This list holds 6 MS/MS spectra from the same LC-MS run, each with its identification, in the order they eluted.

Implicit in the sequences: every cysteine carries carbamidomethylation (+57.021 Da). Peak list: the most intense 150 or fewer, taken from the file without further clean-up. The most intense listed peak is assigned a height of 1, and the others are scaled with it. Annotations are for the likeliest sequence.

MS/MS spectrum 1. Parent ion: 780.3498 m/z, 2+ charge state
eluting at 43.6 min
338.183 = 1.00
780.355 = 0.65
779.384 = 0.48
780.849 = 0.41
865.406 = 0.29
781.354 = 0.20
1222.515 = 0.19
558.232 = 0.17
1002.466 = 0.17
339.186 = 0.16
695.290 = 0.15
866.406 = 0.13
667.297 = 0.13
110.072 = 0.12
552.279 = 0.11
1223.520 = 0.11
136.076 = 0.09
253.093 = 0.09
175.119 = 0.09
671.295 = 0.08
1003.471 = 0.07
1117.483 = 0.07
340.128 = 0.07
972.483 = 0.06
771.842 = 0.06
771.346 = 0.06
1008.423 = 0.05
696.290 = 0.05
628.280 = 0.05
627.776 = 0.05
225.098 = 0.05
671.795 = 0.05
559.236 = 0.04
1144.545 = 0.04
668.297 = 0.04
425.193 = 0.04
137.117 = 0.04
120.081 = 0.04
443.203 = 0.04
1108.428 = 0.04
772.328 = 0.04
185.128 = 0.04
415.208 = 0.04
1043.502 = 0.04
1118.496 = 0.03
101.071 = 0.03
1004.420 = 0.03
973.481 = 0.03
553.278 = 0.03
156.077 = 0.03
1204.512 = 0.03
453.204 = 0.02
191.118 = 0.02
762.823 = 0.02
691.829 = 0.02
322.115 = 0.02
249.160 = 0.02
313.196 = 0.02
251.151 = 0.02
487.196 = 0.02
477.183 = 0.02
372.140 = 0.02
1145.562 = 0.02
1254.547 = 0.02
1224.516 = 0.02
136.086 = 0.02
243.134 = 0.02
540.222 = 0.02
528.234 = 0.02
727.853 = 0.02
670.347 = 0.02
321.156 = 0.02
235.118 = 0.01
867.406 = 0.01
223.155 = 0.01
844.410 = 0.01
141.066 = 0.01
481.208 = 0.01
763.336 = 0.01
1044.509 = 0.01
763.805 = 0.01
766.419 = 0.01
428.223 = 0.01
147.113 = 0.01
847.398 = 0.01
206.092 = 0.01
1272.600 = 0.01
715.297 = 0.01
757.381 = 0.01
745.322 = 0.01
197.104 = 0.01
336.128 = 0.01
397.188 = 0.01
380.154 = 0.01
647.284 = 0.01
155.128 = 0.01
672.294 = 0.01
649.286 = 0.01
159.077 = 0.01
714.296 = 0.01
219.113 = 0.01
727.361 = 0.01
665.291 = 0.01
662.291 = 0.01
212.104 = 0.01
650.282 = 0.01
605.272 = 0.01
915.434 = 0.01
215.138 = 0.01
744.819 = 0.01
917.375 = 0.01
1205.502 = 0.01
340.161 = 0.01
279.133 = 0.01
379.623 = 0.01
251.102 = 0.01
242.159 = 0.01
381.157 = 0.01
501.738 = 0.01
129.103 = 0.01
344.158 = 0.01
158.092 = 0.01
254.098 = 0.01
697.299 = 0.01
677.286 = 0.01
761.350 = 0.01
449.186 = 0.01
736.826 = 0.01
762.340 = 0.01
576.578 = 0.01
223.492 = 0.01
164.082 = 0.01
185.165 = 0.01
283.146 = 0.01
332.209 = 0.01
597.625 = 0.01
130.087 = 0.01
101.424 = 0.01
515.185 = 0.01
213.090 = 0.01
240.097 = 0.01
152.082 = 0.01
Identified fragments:
| m/z | ion |
|---|---|
| 175.119 | y1 |
| 338.183 | y2 |
| 453.204 | y3 |
| 552.279 | y4 |
| 865.406 | y7 |
| 1002.466 | y8 |
| 501.738 | y8^2+ |
| 1117.483 | y9 |
| 1254.547 | y10 |
| 627.776 | y10^2+ |
| 671.295 | y11^2+ |
| 219.113 | b2 |
| 443.203 | b4 |
| 558.232 | b5 |
| 695.290 | b6 |
| 1008.423 | b9 |
| 1222.515 | b11 |
| 158.092 | y1-NH3 |
| 321.156 | y2-NH3 |
| 847.398 | y7-H2O |
| 662.291 | y11-H2O^2+ |
| 425.193 | b4-H2O |
| 540.222 | b5-H2O |
| 677.286 | b6-H2O |
| 1204.512 | b11-H2O |
| 191.118 | a2 |
| 415.208 | a4 |
| 667.297 | a6 |
| 771.346 | precursor-H2O^2+ |
| 197.104 | int SH-CO |
| 225.098 | int SH |
| 235.118 | int HP |
| 253.093 | int HD |
| 322.115 | int SHD-H2O |
| 340.128 | int SHD |
| 477.183 | int SHDH |
| 487.196 | int FSHD |
| 528.234 | int PTDVD |
| 110.072 | imm. H |
| 120.081 | imm. F |
| 136.076 | imm. Y |
| 254.098 | int HD M+1 |
| 339.186 | y2 M+1 |
| 553.278 | y4 M+1 |
| 559.236 | b5 M+1 |
| 628.280 | y10^2+ M+1 |
| 668.297 | a6 M+1 |
| 671.795 | y11^2+ M+1 |
| 672.294 | y11^2+ M+2 |
| 696.290 | b6 M+1 |
| 697.299 | b6 M+2 |
| 771.842 | precursor-H2O^2+ M+1 |
| 866.406 | y7 M+1 |
| 867.406 | y7 M+2 |
| 1003.471 | y8 M+1 |
| 1118.496 | y9 M+1 |
| 1223.520 | b11 M+1 |
| 1224.516 | b11 M+2 |
Putative peptide: AFSHDHPTDVDYR
Confidence: 99%
Elemental formula: C68H94N20O23

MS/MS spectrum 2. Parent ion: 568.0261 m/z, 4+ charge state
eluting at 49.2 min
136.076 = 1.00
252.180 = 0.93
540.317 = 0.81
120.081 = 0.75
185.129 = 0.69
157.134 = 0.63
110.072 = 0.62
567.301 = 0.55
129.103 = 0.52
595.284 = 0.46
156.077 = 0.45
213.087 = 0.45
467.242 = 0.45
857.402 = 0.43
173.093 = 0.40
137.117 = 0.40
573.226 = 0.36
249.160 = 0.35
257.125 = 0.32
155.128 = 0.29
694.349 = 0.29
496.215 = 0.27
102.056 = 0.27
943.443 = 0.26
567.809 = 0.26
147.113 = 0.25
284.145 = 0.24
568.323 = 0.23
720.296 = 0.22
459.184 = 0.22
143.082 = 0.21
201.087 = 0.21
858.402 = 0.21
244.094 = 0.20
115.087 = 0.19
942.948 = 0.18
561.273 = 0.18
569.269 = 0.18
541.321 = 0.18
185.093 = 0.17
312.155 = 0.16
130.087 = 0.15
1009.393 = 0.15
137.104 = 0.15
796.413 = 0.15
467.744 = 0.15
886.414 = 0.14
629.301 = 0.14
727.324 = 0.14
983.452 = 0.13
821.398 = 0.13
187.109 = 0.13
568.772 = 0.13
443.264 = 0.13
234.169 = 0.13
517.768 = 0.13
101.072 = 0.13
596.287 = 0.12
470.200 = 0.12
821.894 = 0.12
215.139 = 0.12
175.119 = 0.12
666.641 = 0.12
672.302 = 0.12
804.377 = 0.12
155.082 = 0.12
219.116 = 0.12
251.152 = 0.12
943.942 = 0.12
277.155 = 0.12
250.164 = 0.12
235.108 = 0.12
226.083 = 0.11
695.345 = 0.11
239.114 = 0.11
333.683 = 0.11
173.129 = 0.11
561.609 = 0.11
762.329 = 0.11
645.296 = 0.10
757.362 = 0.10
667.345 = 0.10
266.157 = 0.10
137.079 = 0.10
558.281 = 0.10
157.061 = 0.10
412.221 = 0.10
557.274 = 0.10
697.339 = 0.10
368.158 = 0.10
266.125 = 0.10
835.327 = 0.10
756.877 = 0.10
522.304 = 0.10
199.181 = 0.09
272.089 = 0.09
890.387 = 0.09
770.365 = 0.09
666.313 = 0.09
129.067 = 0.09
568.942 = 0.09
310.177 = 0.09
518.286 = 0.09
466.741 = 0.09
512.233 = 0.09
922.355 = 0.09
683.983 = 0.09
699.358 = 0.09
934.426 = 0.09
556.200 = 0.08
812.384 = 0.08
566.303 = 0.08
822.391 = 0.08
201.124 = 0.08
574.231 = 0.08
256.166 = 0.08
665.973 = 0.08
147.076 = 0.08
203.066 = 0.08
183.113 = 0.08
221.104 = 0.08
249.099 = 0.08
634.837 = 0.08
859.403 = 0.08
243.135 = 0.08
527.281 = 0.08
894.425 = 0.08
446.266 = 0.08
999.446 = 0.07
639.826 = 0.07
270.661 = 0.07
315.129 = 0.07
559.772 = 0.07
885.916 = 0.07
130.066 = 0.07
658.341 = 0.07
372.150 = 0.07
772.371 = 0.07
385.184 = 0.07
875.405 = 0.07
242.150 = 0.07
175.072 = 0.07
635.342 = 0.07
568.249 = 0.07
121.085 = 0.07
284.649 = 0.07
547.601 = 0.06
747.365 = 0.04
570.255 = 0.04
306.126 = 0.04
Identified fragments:
| m/z | ion |
|---|---|
| 147.113 | y1 |
| 443.264 | y4 |
| 540.317 | y5 |
| 270.661 | y5^2+ |
| 566.303 | y10^2+ |
| 634.837 | y11^2+ |
| 699.358 | y12^2+ |
| 756.877 | y13^2+ |
| 821.398 | y14^2+ |
| 885.916 | y15^2+ |
| 942.948 | y16^2+ |
| 185.129 | b2 |
| 256.166 | b3 |
| 129.103 | y1-H2O |
| 130.087 | y1-NH3 |
| 812.384 | y14-H2O^2+ |
| 934.426 | y16-NH3^2+ |
| 157.134 | a2 |
| 315.129 | int AEN |
| 101.072 | imm. Q |
| 102.056 | imm. E |
| 110.072 | imm. H |
| 136.076 | imm. Y |
| 137.079 | imm. Y M+1 |
| 541.321 | y5 M+1 |
| 635.342 | y11^2+ M+1 |
| 821.894 | y14^2+ M+1 |
| 822.391 | y14^2+ M+2 |
| 886.414 | y15^2+ M+1 |
| 943.443 | y16^2+ M+1 |
| 943.942 | y16^2+ M+2 |
Putative peptide: IAAENEEDEHSVNYKPPAQK
Confidence: 99%
Elemental formula: C97H149N27O36

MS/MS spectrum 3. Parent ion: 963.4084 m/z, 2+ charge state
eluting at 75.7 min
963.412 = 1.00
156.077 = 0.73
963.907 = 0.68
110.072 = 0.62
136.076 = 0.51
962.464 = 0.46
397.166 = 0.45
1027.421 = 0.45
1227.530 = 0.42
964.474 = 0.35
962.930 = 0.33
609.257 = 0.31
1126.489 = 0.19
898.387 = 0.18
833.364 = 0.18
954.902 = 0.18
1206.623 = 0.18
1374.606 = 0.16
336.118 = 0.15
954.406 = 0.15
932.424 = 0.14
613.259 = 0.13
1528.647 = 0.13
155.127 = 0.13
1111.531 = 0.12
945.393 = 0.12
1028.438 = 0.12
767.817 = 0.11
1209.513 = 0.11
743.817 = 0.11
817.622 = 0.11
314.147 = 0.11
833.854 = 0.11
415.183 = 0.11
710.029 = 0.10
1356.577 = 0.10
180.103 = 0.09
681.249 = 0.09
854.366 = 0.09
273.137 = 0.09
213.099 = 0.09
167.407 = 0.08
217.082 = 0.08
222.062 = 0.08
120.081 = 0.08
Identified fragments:
| m/z | ion |
|---|---|
| 156.077 | y1 |
| 415.183 | y3 |
| 609.257 | y5 |
| 898.387 | y8 |
| 1027.421 | y9 |
| 1126.489 | y10 |
| 1227.530 | y11 |
| 1374.606 | y12 |
| 336.118 | b3 |
| 1028.438 | b9 |
| 397.166 | y3-H2O |
| 1209.513 | y11-H2O |
| 743.817 | y13-NH3^2+ |
| 681.249 | b6-H2O |
| 1356.577 | b13-H2O |
| 954.406 | precursor-H2O^2+ |
| 217.082 | int SE |
| 110.072 | imm. H |
| 120.081 | imm. F |
| 136.076 | imm. Y |
| 954.902 | precursor-H2O^2+ M+1 |
Putative peptide: YGDSEFTVQ(+0.98)STTGHCVH
Confidence: 99%
Elemental formula: C81H116N22O31S

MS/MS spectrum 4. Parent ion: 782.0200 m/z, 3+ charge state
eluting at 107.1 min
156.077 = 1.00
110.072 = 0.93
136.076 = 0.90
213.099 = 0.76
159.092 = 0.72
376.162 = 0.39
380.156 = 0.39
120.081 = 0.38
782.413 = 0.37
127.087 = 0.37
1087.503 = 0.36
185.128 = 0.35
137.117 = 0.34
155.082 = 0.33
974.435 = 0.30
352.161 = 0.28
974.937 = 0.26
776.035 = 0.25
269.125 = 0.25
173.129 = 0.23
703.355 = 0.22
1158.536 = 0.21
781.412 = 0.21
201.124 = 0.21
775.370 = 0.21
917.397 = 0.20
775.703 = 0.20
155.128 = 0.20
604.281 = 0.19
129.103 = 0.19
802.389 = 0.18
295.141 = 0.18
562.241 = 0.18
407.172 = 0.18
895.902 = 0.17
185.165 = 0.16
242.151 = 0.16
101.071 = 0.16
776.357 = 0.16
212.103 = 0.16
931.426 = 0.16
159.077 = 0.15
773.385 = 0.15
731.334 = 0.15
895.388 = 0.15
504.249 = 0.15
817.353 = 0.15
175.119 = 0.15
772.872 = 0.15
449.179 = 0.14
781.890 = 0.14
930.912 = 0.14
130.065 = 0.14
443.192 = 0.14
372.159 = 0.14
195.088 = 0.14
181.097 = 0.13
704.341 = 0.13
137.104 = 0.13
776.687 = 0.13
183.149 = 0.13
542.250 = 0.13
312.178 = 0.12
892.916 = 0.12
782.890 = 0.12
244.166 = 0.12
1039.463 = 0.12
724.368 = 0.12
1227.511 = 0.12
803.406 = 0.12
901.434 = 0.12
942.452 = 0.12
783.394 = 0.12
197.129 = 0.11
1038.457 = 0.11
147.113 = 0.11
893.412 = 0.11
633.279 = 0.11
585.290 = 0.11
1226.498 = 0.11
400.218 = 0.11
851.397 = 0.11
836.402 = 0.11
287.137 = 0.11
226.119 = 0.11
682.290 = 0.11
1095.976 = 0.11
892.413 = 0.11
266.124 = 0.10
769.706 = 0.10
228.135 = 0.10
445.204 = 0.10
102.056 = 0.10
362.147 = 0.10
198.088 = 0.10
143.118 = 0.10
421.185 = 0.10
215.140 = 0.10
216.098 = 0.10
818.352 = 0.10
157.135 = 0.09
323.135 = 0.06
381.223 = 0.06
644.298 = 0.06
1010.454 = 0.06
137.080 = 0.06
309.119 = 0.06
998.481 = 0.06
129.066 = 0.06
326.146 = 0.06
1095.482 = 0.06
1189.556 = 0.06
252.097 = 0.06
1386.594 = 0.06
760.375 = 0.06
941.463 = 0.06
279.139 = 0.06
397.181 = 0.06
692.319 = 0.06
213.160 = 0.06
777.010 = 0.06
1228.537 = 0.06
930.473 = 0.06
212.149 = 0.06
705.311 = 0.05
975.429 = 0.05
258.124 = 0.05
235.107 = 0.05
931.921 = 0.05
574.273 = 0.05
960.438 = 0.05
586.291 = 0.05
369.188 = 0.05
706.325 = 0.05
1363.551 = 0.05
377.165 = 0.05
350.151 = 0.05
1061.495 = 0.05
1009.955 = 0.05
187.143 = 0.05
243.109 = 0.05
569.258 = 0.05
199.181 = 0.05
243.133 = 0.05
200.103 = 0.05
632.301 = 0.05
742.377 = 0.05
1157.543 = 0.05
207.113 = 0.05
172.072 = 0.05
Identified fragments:
| m/z | ion |
|---|---|
| 156.077 | y1 |
| 213.099 | y2 |
| 376.162 | y3 |
| 562.241 | y4 |
| 633.279 | y5 |
| 1226.498 | y10 |
| 1363.551 | y11 |
| 682.290 | y11^2+ |
| 817.353 | y14^2+ |
| 895.388 | y16^2+ |
| 930.912 | y17^2+ |
| 974.435 | y18^2+ |
| 1009.955 | y19^2+ |
| 1038.457 | y20^2+ |
| 1095.482 | y21^2+ |
| 155.082 | b2 |
| 269.125 | b3 |
| 326.146 | b4 |
| 397.181 | b5 |
| 195.088 | y2-H2O |
| 252.097 | b3-NH3 |
| 309.119 | b4-NH3 |
| 380.156 | b5-NH3 |
| 127.087 | a2 |
| 369.188 | a5 |
| 129.066 | int GA |
| 159.077 | int AS |
| 172.072 | int NG |
| 198.088 | int SQ-H2O |
| 200.103 | int AQ |
| 212.103 | int PN |
| 216.098 | int SQ |
| 228.135 | int AGV |
| 242.151 | int VAA |
| 243.109 | int NGA |
| 258.124 | int AW |
| 266.124 | int QH |
| 287.137 | int GASA |
| 350.151 | int WY |
| 407.172 | int WYG |
| 421.185 | int AWY |
| 101.071 | imm. Q |
| 110.072 | imm. H |
| 120.081 | imm. F |
| 136.076 | imm. Y |
| 159.092 | imm. W |
| 137.080 | imm. Y M+1 |
| 377.165 | y3 M+1 |
| 974.937 | y18^2+ M+1 |
| 1010.454 | y19^2+ M+1 |
| 1095.976 | y21^2+ M+1 |
| 1227.511 | y10 M+1 |
Putative peptide: GPNGASAGVAAQHSQCFAAWYGH
Confidence: 99%
Elemental formula: C102H142N32O31S

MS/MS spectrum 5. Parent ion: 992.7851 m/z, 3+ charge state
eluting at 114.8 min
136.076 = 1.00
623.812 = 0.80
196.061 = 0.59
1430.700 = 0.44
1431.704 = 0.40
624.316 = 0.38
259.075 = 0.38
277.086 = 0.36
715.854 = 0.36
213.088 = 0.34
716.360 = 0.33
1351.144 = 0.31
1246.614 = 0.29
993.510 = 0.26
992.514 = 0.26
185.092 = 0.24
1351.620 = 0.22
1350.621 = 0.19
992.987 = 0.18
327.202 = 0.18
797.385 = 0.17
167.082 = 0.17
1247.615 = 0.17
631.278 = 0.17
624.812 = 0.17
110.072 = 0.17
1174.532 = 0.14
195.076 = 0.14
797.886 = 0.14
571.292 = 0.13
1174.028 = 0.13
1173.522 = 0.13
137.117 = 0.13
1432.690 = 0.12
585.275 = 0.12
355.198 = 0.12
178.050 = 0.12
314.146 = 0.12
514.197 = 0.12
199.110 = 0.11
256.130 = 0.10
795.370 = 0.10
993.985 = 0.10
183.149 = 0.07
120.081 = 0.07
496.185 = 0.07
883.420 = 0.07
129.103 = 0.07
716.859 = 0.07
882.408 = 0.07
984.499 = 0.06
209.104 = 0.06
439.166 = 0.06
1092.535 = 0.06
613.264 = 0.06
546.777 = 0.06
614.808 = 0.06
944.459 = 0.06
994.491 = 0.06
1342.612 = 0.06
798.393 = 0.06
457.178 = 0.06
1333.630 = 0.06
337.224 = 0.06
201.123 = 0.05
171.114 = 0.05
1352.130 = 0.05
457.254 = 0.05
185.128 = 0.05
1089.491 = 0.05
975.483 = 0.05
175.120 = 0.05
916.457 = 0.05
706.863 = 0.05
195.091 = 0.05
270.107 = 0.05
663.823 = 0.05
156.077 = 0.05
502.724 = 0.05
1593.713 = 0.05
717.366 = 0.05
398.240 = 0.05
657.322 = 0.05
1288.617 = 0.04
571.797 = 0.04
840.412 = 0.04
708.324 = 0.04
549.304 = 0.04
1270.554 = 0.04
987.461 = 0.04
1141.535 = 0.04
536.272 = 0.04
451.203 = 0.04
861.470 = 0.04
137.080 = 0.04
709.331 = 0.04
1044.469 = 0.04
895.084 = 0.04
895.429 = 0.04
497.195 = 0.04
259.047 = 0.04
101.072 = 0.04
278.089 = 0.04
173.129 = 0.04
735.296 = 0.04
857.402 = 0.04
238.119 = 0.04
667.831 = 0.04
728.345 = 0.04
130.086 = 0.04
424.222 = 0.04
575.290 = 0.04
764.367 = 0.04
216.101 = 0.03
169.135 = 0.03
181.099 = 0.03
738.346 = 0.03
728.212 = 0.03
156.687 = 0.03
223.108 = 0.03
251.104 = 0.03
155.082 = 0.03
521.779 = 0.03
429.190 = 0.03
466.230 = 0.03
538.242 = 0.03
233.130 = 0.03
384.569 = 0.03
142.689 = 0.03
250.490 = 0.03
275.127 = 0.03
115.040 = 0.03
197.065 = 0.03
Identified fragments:
| m/z | ion |
|---|---|
| 314.146 | y3 |
| 451.203 | y4 |
| 538.242 | y5 |
| 795.370 | y8 |
| 882.408 | y9 |
| 1092.535 | y11 |
| 546.777 | y11^2+ |
| 575.290 | y12^2+ |
| 1246.614 | y13 |
| 623.812 | y13^2+ |
| 1333.630 | y14 |
| 1430.700 | y15 |
| 715.854 | y15^2+ |
| 797.385 | y16^2+ |
| 1173.522 | y23^2+ |
| 1350.621 | y27^2+ |
| 277.086 | b2 |
| 631.278 | b6 |
| 614.808 | y13-H2O^2+ |
| 706.863 | y15-H2O^2+ |
| 213.088 | b2-CH4SO |
| 259.075 | b2-H2O |
| 457.178 | b4-H2O |
| 514.197 | b5-H2O |
| 613.264 | b6-H2O |
| 155.082 | int PG |
| 167.082 | int PS-H2O |
| 171.114 | int GL |
| 173.129 | int IS-CO |
| 185.092 | int PS |
| 201.123 | int IS |
| 209.104 | int HA |
| 223.108 | int SY-CO |
| 238.119 | int PTG-H2O |
| 251.104 | int SY |
| 256.130 | int PTG |
| 275.127 | int HH |
| 355.198 | int PTGV |
| 549.304 | int PSPGPI |
| 101.072 | imm. Q |
| 110.072 | imm. H |
| 136.076 | imm. Y |
| 137.080 | imm. Y M+1 |
| 278.089 | b2 M+1 |
| 624.316 | y13^2+ M+1 |
| 624.812 | y13^2+ M+2 |
| 716.360 | y15^2+ M+1 |
| 716.859 | y15^2+ M+2 |
| 717.366 | y15^2+ M+3 |
| 797.886 | y16^2+ M+1 |
| 798.393 | y16^2+ M+2 |
| 1174.028 | y23^2+ M+1 |
| 1174.532 | y23^2+ M+2 |
| 1247.615 | y13 M+1 |
| 1431.704 | y15 M+1 |
Putative peptide: EM(+15.99)PTGVSSQAESYYPSPGPISSGLSHHAS
Confidence: 90%
Elemental formula: C127H190N34O47S

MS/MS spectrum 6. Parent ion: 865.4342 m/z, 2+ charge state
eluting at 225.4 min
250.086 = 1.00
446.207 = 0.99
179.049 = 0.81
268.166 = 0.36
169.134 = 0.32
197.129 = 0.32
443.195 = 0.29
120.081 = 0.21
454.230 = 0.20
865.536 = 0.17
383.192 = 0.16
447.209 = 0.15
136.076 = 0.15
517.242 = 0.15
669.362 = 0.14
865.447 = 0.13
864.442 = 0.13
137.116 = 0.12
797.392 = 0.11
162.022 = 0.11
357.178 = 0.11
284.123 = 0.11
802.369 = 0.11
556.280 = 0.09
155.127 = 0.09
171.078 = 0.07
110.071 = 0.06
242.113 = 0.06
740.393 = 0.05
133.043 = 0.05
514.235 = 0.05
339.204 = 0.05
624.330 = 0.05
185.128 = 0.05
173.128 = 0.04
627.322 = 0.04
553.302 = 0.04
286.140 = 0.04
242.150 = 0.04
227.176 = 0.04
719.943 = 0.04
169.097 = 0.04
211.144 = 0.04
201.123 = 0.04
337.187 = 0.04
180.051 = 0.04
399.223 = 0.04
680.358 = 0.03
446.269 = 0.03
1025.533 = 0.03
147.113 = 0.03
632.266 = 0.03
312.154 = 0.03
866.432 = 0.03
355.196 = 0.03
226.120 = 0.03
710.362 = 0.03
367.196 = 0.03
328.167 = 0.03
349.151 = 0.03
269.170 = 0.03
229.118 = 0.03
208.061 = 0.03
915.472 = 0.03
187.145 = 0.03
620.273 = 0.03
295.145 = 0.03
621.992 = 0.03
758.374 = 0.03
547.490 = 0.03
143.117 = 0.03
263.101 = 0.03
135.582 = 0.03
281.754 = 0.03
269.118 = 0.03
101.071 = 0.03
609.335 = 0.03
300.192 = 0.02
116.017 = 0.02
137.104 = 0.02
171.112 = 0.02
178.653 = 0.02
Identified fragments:
| m/z | ion |
|---|---|
| 179.049 | y1 |
| 250.086 | y2 |
| 349.151 | y3 |
| 446.207 | y4 |
| 517.242 | y5 |
| 632.266 | y6 |
| 802.369 | y8 |
| 915.472 | y9 |
| 357.178 | b4 |
| 171.078 | b2-H2O |
| 242.113 | b3-H2O |
| 797.392 | b8-H2O |
| 143.117 | int LG-CO |
| 169.097 | int AP |
| 169.134 | int PV-CO |
| 171.112 | int LG |
| 197.129 | int PV |
| 201.123 | int DL-CO |
| 227.176 | int LL |
| 229.118 | int DL |
| 268.166 | int APV |
| 284.123 | int DAP |
| 286.140 | int GLD |
| 328.167 | int PVM |
| 339.204 | int APVA |
| 383.192 | int DAPV |
| 399.223 | int DLLG |
| 443.195 | int PVMD |
| 556.280 | int PVMDL |
| 669.362 | int PVMDLL |
| 133.043 | imm. C(cam) |
| 180.051 | y1 M+1 |
| 269.170 | int APV M+1 |
| 447.209 | y4 M+1 |
Putative peptide: STAPVMDLLGLDAPVAC
Confidence: 99%
Elemental formula: C74H124N18O25S2

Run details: The sample originates from Homo sapiens. Recorded for this sample: material: formalin-fixed paraffin-embedded tumor tissue; clinical group: diffuse large B-cell lymphoma; mixed: patient tumor and super-SILAC cell line standard; extract: tryptic peptides, strong anion exchange fractionation. The experiment used HCD for fragmentation.